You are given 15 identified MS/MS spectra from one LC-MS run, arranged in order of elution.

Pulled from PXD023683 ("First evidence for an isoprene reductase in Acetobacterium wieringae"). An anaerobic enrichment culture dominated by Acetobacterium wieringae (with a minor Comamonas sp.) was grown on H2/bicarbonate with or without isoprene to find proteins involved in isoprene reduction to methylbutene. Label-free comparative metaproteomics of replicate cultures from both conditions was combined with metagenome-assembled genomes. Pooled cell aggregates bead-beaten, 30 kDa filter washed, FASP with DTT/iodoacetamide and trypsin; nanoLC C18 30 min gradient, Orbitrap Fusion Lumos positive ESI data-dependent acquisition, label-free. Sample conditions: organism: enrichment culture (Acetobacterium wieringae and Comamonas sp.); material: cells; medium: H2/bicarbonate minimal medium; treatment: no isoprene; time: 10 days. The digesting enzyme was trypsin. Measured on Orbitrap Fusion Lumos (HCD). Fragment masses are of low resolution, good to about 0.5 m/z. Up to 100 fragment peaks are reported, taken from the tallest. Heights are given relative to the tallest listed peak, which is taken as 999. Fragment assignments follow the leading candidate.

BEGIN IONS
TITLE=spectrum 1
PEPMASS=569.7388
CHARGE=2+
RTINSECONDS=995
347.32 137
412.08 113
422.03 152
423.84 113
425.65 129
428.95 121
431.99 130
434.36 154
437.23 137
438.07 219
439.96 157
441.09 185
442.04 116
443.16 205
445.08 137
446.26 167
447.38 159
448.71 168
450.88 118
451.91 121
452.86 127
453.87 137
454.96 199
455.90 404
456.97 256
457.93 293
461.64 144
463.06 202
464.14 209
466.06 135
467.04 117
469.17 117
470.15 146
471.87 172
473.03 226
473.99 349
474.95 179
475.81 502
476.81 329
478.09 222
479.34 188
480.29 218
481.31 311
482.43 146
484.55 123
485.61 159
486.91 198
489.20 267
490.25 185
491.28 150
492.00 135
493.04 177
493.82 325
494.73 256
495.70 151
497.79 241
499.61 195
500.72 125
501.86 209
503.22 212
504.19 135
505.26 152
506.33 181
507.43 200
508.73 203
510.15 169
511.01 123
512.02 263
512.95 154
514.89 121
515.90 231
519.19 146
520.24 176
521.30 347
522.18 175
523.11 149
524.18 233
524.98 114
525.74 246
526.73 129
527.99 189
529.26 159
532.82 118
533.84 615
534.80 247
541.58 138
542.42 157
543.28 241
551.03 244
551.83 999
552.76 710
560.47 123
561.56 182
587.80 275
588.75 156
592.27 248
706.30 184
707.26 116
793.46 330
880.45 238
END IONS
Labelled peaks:
347.32	y3+
434.36	y4+
521.30	y5+
592.27	y6+
706.30	y7+
793.46	y8+
880.45	y9+
Assignment: SGNSSNASSGDR
Match probability: 0.90

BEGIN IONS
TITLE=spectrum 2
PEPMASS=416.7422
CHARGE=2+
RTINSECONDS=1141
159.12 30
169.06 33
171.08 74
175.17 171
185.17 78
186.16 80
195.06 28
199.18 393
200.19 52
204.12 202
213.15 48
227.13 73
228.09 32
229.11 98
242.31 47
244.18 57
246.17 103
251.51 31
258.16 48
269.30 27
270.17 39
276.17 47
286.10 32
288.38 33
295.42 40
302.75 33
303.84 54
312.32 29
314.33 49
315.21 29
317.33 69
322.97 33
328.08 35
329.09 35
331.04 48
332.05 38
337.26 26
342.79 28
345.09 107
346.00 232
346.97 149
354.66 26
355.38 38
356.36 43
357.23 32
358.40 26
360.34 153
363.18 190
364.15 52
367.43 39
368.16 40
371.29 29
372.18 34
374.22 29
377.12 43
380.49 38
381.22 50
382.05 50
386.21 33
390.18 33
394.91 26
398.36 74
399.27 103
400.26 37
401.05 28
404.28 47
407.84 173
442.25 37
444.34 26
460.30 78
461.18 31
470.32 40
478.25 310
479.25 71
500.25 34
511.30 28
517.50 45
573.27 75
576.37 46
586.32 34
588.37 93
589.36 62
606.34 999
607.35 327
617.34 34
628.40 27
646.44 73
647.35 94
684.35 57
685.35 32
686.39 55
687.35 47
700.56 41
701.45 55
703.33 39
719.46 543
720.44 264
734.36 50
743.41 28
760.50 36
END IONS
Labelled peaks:
199.18	a2+
276.17	y2+
337.26	b3-H2O+
345.09	y3-H2O+
355.38	b3+
360.34	y6++
363.18	y3+
364.15	y3+ 13C
407.84	parent-H2O++
470.32	b4+
478.25	y4+
479.25	y4+ 13C
588.37	y5-H2O+
606.34	y5+
607.35	y5+ 13C
686.39	b6+
719.46	y6+
720.44	y6+ 13C
Assignment: IIKDSEK
Match probability: 0.90

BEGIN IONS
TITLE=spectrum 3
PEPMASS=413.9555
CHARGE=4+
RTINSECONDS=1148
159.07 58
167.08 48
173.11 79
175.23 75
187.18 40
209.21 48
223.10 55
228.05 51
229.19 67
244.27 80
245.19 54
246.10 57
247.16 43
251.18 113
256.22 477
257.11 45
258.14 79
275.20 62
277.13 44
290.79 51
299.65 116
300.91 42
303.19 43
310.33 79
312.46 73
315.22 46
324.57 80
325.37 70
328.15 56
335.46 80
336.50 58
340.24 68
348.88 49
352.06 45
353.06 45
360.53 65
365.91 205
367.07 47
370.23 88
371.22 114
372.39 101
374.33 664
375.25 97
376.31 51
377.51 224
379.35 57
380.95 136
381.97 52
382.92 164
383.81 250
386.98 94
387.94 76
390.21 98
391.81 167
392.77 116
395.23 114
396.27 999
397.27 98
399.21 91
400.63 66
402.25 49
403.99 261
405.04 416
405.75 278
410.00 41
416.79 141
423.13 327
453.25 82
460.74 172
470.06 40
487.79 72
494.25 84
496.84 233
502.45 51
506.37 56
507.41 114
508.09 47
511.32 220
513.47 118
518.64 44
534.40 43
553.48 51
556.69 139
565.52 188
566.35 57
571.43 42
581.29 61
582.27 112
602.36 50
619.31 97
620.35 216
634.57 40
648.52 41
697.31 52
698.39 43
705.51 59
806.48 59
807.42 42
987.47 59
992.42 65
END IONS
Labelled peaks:
173.11	b2+
175.23	y1+
256.22	y5++ or b3-H2O+
374.33	y4+
375.25	y4+ 13C
377.51	y11+++
403.99	y8++
423.13	y12+++
453.25	y9++
460.74	y13+++
496.84	y10++
511.32	y5+
513.47	y15+++
565.52	y11++
806.48	y8+
992.42	y10+
Assignment: DGTIHHSVTGHHGAAR
Match probability: 0.99

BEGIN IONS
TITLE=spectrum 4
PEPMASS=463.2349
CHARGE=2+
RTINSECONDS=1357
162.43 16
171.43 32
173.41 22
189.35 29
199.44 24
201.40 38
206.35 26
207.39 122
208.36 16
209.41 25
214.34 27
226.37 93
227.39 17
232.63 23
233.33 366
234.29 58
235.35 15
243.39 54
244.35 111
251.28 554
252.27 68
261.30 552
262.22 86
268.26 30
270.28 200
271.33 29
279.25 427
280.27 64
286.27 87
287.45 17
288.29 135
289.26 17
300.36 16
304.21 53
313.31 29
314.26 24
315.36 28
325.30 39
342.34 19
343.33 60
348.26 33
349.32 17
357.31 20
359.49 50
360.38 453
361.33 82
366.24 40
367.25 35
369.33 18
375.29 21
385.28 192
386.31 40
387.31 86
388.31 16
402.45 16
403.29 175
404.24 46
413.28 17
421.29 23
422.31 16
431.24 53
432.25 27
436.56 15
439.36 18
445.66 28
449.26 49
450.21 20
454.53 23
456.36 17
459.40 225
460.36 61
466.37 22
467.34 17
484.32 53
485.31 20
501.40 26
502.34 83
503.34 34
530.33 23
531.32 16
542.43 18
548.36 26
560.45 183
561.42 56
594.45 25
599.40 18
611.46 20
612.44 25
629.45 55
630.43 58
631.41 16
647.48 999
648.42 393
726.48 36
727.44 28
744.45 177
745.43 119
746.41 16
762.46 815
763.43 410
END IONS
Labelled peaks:
251.28	a2+
261.30	y2+
279.25	b2+
343.33	y3-NH3+
348.26	b3-H2O+
360.38	y3+
361.33	y3+ 13C
366.24	b3+
449.26	b4-H2O+
450.21	b4-H2O+ 13C
459.40	y4+
460.36	y4+ 13C
548.36	b5-H2O+
560.45	y5+
561.42	y5+ 13C
629.45	y6-H2O+
630.43	y6-NH3+
631.41	y6-NH3+ 13C
647.48	y6+
648.42	y6+ 13C
744.45	y7-H2O+
762.46	y7+
763.43	y7+ 13C
Assignment: YDSTVVNK
Match probability: 0.99

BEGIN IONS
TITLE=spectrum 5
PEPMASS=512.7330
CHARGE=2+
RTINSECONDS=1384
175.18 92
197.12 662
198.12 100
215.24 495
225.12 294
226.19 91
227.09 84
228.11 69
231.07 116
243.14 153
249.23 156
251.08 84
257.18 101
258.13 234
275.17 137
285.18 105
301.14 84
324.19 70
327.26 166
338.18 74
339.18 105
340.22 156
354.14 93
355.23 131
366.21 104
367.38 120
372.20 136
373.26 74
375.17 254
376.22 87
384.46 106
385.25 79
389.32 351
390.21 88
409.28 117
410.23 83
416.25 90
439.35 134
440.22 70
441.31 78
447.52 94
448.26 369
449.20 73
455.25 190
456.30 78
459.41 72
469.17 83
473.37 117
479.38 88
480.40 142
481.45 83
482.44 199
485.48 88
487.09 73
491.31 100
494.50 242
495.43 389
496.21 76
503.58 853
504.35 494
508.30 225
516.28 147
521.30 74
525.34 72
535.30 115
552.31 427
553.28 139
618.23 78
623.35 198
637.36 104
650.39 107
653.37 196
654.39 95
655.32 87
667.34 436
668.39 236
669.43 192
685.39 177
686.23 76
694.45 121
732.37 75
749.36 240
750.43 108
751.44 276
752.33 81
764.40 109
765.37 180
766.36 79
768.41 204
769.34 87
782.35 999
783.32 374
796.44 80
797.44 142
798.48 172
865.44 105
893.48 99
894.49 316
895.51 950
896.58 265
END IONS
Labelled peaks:
215.24	a2+
225.12	b2-H2O+
243.14	b2+
257.18	y2-H2O+
258.13	y2-NH3+
275.17	y2+
340.22	b3-H2O+
372.20	y3-NH3+
389.32	y3+
390.21	y3+ 13C
448.26	y7++
455.25	b4-H2O+
456.30	b4-H2O+ 13C
503.58	parent-H2O++
535.30	y4-NH3+
552.31	y4+
553.28	y4+ 13C
618.23	b5-H2O+
667.34	y5+
668.39	y5+ 13C
732.37	b6-H2O+
764.40	y6-H2O+
765.37	y6-NH3+
766.36	y6-NH3+ 13C
782.35	y6+
783.32	y6+ 13C
895.51	y7+
896.58	y7+ 13C
Assignment: ELDDYNQK
Match probability: 0.98

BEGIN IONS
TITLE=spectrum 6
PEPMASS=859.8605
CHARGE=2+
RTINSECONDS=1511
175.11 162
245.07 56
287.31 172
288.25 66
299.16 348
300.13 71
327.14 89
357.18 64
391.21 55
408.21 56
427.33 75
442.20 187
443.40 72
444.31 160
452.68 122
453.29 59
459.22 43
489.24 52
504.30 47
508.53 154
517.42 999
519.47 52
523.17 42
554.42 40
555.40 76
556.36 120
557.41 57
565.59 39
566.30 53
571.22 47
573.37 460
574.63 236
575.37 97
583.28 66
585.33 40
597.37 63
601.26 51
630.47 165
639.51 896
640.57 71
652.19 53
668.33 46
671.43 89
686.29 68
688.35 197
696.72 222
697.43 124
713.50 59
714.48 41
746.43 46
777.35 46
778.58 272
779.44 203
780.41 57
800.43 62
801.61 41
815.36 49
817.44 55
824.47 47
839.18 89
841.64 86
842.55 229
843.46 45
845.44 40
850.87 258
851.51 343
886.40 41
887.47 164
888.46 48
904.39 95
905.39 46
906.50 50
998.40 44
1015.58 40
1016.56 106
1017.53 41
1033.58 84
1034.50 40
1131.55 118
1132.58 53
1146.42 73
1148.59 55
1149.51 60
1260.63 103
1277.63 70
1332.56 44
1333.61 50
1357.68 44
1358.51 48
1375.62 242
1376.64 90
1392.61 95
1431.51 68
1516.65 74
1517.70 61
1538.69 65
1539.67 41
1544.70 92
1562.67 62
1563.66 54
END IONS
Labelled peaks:
175.11	y1+
288.25	y2+
299.16	a2+
327.14	b2+
427.33	y3-NH3+
442.20	b3+
444.31	y3+
452.68	y7++
517.42	y8++
555.40	y4-H2O+
556.36	y4-NH3+
557.41	y4-NH3+ 13C
571.22	b4+
573.37	y4+
574.63	y9++
630.47	y10-H2O++
639.51	y10++
668.33	b5-H2O+
671.43	y5-NH3+
686.29	b5+
688.35	y5+
696.72	y11++
778.58	y12++
800.43	y6-NH3+
801.61	y6-NH3+ 13C
815.36	b6+
817.44	y6+
850.87	parent-H2O++
886.40	y7-H2O+
887.47	y7-NH3+
888.46	y7-NH3+ 13C
904.39	y7+
905.39	y7+ 13C
1015.58	y8-H2O+
1016.56	y8-NH3+
1017.53	y8-NH3+ 13C
1033.58	y8+
1034.50	y8+ 13C
1131.55	y9-NH3+
1132.58	y9-NH3+ 13C
1146.42	b9+
1148.59	y9+
1260.63	y10-NH3+
1277.63	y10+
1375.62	y11-NH3+
1376.64	y11-NH3+ 13C
1392.61	y11+
1431.51	b11+
1516.65	a12+
1538.69	y12-NH3+
1539.67	y12-NH3+ 13C
1544.70	b12+
Assignment: YYDEDESEDERLR
Match probability: 0.99

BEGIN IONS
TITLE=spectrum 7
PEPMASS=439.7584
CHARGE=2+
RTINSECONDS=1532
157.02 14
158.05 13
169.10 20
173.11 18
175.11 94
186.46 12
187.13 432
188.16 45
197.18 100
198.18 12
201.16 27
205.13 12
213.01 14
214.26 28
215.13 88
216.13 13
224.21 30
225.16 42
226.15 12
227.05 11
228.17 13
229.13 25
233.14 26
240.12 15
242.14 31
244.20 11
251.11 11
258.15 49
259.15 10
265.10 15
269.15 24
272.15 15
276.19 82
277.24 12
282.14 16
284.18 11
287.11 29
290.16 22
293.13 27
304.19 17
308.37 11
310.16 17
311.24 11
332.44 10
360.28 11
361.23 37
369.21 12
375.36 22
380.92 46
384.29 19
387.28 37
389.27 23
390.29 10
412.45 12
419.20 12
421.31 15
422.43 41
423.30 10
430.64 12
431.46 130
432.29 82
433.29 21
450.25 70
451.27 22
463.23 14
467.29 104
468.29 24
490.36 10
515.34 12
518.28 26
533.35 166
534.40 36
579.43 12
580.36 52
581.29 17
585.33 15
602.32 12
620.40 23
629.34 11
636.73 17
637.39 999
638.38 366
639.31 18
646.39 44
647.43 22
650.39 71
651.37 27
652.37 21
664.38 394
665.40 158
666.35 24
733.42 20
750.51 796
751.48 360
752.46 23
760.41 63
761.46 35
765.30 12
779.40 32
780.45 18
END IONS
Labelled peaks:
175.11	y1+
214.26	a2+
224.21	b2-H2O+
225.16	b2-NH3+
450.25	y3-NH3+
451.27	y3-NH3+ 13C
467.29	y3+
468.29	y3+ 13C
580.36	y4+
581.29	y4+ 13C
620.40	y5-NH3+
637.39	y5+
638.38	y5+ 13C
750.51	y6+
751.48	y6+ 13C
Assignment: KLGIYER
Match probability: 0.90

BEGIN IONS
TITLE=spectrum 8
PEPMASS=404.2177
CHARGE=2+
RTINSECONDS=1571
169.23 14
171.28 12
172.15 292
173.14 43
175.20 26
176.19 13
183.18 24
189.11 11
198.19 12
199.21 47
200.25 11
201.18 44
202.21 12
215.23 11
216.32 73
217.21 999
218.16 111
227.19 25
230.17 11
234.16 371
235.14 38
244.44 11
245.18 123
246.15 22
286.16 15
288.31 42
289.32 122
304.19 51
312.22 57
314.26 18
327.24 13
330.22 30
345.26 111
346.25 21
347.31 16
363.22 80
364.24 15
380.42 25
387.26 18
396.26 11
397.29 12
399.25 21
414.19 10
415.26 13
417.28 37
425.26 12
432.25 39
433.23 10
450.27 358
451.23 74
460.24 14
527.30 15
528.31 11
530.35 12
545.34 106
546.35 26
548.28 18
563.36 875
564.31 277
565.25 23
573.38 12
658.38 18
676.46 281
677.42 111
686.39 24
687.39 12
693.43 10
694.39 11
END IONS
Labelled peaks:
217.21	a2+
227.19	b2-H2O+
234.16	y2+
245.18	b2+
330.22	a3+
345.26	y3-H2O+
363.22	y3+
364.24	y3+ 13C
417.28	a4+
432.25	y4-H2O+
450.27	y4+
451.23	y4+ 13C
545.34	y5-H2O+
563.36	y5+
564.31	y5+ 13C
676.46	y6+
677.42	y6+ 13C
Assignment: MILSESK
Match probability: 0.90

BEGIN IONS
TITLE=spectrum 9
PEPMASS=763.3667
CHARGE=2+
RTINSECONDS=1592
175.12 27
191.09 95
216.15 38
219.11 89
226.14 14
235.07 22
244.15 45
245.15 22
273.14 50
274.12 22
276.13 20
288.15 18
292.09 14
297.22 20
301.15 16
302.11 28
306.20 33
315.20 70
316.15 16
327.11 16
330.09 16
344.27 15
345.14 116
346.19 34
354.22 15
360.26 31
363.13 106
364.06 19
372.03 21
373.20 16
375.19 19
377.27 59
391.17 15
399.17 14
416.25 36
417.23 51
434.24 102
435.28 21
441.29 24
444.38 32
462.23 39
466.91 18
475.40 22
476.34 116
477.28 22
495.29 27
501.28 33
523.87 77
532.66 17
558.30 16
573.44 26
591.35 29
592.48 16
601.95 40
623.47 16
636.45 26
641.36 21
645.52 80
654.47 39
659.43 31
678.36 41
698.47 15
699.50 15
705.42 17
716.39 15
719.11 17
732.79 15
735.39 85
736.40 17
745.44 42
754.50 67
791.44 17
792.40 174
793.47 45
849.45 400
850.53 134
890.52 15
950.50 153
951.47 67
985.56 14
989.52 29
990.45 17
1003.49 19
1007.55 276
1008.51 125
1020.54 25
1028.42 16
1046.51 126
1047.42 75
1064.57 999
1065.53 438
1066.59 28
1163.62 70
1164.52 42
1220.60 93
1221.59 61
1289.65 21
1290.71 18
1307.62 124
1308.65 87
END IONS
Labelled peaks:
175.12	y1+
191.09	a2+
219.11	b2+
306.20	b3+
345.14	b4-H2O+
360.26	y3-NH3+
363.13	b4+
364.06	b4+ 13C
377.27	y3+
434.24	a5+
444.38	b5-H2O+
462.23	b5+
476.34	y4+
477.28	y4+ 13C
501.28	b6-H2O+
591.35	y5+
645.52	y15-H2O++
654.47	y15++
659.43	b8-H2O+
678.36	y6+
735.39	y7+
736.40	y7+ 13C
754.50	parent-H2O++
791.44	b10+
792.40	y8+
793.47	y8+ 13C
849.45	y9+
850.53	y9+ 13C
950.50	y10+
951.47	y10+ 13C
989.52	y11-H2O+
1007.55	y11+
1008.51	y11+ 13C
1046.51	y12-H2O+
1064.57	y12+
1065.53	y12+ 13C
1163.62	y13+
1164.52	y13+ 13C
1220.60	y14+
1221.59	y14+ 13C
1289.65	y15-H2O+
1307.62	y15+
1308.65	y15+ 13C
Assignment: AFSGVGGTGGGSDVTTR
Match probability: 0.99

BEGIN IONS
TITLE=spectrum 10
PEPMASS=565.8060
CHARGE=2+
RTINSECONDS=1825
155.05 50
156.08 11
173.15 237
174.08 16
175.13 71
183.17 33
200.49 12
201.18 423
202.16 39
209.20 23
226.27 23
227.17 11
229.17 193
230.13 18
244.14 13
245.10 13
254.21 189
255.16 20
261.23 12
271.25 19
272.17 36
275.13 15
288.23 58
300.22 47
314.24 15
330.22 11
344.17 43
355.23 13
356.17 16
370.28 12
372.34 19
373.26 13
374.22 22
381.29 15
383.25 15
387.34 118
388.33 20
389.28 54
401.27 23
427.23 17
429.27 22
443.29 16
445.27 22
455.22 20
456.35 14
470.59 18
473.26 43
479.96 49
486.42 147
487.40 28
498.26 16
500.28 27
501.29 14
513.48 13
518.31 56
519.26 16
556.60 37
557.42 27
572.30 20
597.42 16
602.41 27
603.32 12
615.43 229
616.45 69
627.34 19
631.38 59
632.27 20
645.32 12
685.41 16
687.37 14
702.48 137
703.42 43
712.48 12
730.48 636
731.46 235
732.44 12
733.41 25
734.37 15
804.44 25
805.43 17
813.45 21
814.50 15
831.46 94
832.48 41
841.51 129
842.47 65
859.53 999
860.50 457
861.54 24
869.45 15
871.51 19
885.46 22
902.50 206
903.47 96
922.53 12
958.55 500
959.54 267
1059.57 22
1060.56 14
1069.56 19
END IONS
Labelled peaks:
155.05	b2-H2O+
173.15	b2+
175.13	y1+
254.21	b3-H2O+
272.17	b3+
288.23	y2+
387.34	y3+
388.33	y3+ 13C
401.27	b4+
479.96	y8++
486.42	y4+
487.40	y4+ 13C
615.43	y5+
616.45	y5+ 13C
730.48	y6+
731.46	y6+ 13C
841.51	y7-H2O+
859.53	y7+
860.50	y7+ 13C
958.55	y8+
959.54	y8+ 13C
1059.57	y9+
1060.56	y9+ 13C
Assignment: ATVEDEVVLR
Match probability: 0.99

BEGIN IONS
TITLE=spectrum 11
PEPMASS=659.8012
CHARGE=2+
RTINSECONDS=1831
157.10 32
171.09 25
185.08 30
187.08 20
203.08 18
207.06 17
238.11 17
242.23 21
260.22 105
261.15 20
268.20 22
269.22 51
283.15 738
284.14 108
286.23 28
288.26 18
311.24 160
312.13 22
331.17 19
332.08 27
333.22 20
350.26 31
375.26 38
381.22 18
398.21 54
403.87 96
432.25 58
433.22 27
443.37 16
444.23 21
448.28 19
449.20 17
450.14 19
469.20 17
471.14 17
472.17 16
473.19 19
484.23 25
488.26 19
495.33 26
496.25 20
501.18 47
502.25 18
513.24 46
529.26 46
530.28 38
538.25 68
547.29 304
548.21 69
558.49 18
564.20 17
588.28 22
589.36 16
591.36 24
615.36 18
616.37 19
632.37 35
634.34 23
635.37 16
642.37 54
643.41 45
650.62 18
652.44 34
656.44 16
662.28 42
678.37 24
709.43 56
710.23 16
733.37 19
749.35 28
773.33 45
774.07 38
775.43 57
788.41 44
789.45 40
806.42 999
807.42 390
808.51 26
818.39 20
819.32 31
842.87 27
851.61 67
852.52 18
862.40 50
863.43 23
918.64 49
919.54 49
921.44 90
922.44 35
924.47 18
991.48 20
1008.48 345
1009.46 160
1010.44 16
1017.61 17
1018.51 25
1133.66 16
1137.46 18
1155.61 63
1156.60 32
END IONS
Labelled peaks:
242.23	y2-H2O+
260.22	y2+
283.15	a2+
311.24	b2+
375.26	y3+
398.21	b3+
403.87	y7++
495.33	b4-H2O+
513.24	b4+
538.25	y4+
634.34	y5-H2O+
652.44	y5+
709.43	y6+
788.41	y7-H2O+
806.42	y7+
807.42	y7+ 13C
921.44	y8+
922.44	y8+ 13C
1008.48	y9+
1009.46	y9+ 13C
Assignment: YFSDPGNYDIK
Match probability: 0.99

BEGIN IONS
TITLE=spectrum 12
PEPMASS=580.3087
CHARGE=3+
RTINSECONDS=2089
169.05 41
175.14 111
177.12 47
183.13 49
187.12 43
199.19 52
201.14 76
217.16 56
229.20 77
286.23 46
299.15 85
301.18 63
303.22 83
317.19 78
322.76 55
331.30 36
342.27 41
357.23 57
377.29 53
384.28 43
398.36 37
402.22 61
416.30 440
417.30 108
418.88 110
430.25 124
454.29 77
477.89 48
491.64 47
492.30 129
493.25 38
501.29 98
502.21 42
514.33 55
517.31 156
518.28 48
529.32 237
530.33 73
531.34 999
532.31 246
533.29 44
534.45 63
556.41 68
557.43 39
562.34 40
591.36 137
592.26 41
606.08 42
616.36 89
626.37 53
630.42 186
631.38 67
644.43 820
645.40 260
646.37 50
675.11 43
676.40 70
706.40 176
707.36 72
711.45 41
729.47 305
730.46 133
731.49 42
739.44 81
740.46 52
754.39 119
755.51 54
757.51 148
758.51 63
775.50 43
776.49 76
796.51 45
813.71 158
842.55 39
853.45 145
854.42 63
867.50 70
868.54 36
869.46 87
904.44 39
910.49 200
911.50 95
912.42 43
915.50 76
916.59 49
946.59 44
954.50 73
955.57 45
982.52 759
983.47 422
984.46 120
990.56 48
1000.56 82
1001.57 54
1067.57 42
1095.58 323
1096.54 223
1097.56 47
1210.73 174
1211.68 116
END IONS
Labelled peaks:
175.14	y1+
201.14	a2+
229.20	b2+
286.23	y2-NH3+
303.22	y2+
416.30	y3+
417.30	y3+ 13C
514.33	y4-NH3+
529.32	b4+
530.33	b4+ 13C
531.34	y4+
532.31	y4+ 13C
606.08	y11++
644.43	y5+
645.40	y5+ 13C
739.44	b6+
757.51	y6+
758.51	y6+ 13C
796.51	b7+
813.71	y14++
853.45	b8+
854.42	b8+ 13C
982.52	b9+
983.47	b9+ 13C
1000.56	y9+
1001.57	y9+ 13C
1095.58	b10+
1096.54	b10+ 13C
1210.73	y11+
1211.68	y11+ 13C
Assignment: IDYHPIGGEIIDLQR
Match probability: 0.99

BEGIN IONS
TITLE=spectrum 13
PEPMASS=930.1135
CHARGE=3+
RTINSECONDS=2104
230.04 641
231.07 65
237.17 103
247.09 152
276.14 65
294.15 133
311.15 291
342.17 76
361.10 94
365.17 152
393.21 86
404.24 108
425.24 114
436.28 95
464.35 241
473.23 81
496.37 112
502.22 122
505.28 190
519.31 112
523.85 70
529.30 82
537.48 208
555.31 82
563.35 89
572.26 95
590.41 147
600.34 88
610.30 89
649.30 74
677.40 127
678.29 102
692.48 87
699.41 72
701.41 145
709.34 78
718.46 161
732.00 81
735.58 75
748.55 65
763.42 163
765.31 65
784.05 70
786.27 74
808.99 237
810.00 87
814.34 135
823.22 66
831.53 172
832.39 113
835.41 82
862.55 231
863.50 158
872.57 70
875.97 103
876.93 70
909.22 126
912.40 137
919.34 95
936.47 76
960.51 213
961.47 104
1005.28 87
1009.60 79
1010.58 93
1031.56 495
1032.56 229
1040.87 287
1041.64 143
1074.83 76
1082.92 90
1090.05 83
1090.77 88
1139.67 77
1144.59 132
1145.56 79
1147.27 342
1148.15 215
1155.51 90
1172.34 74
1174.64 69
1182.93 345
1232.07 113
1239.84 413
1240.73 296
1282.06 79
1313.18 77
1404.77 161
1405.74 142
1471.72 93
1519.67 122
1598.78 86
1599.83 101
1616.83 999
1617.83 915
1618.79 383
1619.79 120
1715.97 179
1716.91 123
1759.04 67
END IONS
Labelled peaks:
276.14	y2+
311.15	b2+
404.24	y3+
425.24	b3+
496.37	b4+
519.31	y4+
537.48	b10++
590.41	y5+
610.30	b5+
701.41	y6-NH3+
709.34	b6+
718.46	y6+
748.55	b14-H2O++
763.42	b7-NH3+
765.31	y21+++
808.99	y14++
823.22	b15++
831.53	y7+
832.39	y7+ 13C
936.47	b9+
960.51	y8+
961.47	y8+ 13C
1005.28	y18++
1031.56	y9+
1032.56	y9+ 13C
1040.87	y19++
1090.05	y20++
1144.59	y10+ or a11+
1147.27	y21++
1182.93	y22++
1239.84	y23++
1404.77	y12+
1405.74	y12+ 13C
1519.67	y13+
1598.78	y14-H2O+
1599.83	y14-NH3+
1616.83	y14+
1617.83	y14+ 13C
1715.97	y15+
1716.91	y15+ 13C
Assignment: YM[+15.9949]NANVAGVHVPDEMIAELQADKEK
Match probability: 0.99

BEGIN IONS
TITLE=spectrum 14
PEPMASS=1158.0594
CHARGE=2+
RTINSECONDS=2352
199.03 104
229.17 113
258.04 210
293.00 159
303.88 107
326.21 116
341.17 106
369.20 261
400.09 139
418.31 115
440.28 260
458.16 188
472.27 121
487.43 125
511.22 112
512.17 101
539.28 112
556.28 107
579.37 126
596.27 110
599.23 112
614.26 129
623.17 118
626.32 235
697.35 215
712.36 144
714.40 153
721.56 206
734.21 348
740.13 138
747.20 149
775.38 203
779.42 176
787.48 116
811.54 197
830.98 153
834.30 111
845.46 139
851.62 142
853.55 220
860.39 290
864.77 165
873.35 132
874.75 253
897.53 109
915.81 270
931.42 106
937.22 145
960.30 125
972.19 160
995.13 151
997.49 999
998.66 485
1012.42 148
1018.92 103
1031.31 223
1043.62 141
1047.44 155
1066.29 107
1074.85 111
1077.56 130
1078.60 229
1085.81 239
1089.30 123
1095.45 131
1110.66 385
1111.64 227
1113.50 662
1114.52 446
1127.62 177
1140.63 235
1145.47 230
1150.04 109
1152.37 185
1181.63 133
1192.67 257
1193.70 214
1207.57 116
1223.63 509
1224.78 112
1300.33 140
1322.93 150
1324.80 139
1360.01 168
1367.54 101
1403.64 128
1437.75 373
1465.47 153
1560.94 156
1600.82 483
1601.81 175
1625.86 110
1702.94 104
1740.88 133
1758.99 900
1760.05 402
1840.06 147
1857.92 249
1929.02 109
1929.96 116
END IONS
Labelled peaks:
258.04	b3+
369.20	b4-H2O+
440.28	b5-H2O+
458.16	b5+
539.28	y4+ or b6-H2O+
596.27	b7-H2O+
614.26	b7+
626.32	y5+
697.35	b8-H2O+
851.62	y15++
853.55	y7+
860.39	b9-H2O+
997.49	y9+
998.66	y9+ 13C
1110.66	y10+
1111.64	y10+ 13C
1223.63	y11+
1224.78	y11+ 13C
1437.75	y13+
1600.82	y14+
1601.81	y14+ 13C
1740.88	y16-H2O+
1758.99	y16+
1760.05	y16+ 13C
1857.92	y17+
1929.02	y18+
1929.96	y18+ 13C
Assignment: EAGEAVGTYDVLLGSLNSSNYR
Match probability: 0.99

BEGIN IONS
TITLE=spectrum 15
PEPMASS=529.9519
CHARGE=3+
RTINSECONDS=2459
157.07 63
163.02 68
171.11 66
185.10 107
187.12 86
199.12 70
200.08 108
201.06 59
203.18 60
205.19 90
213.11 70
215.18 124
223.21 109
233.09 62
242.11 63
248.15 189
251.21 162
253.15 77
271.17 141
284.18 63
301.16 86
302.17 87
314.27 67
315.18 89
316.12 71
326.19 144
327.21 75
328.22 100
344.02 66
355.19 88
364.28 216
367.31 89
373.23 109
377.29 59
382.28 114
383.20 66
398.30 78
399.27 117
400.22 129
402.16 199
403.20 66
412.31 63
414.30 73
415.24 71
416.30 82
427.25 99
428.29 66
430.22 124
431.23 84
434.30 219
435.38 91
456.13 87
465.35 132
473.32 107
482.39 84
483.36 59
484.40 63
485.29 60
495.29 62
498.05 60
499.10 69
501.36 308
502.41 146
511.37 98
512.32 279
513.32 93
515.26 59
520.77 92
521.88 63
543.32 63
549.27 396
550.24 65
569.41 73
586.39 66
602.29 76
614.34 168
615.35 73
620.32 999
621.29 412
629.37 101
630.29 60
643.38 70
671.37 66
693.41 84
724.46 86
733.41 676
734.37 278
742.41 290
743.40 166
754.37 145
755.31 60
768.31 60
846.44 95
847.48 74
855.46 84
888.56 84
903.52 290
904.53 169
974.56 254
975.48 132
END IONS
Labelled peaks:
200.08	b3+
248.15	y2+
253.15	b4-H2O+
271.17	b4+
367.31	y7++
377.29	y3+
402.16	b5+
403.20	b5+ 13C
434.30	y4+
473.32	a6+
501.36	b6+
511.37	b12-H2O++
549.27	y5+
550.24	y5+ 13C
586.39	a7+
602.29	y6-H2O+
614.34	b7+
615.35	b7+ 13C
620.32	y6+
621.29	y6+ 13C
724.46	b9-H2O+
733.41	y7+
734.37	y7+ 13C
742.41	b9+
743.40	b9+ 13C
846.44	y8+
855.46	b10+
903.52	y9+
904.53	y9+ 13C
974.56	y10+
975.48	y10+ 13C
Assignment: AGAAMVIAGLIADGETK
Match probability: 0.99